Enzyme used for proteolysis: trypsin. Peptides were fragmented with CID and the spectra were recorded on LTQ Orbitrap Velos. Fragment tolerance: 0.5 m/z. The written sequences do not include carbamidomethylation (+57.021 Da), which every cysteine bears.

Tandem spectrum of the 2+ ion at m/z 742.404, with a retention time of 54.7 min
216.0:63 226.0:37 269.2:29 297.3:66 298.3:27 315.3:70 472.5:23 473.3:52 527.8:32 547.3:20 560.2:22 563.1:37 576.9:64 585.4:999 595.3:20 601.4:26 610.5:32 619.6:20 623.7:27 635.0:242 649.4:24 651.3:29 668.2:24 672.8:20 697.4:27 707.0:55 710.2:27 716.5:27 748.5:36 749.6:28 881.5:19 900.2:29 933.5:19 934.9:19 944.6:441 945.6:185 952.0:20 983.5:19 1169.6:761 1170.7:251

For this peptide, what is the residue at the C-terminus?
R, arginine.

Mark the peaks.
473.3 [y4]; 601.4 [y5 +Q]; 748.5 [y6 +F]; 944.6 [y8 +PV]; 1169.6 [y10 +PQ]; 585.4 [y10++]; 635.0 [y11++ +V]; 216.0 [b2 +NT]; 315.3 [b3 +V]; 297.3 [b3-H2O]; 945.6 [y8 isotope]; 1170.7 [y10 isotope]

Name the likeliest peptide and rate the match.
NTVPQPVFQALNR
P(correct): 99%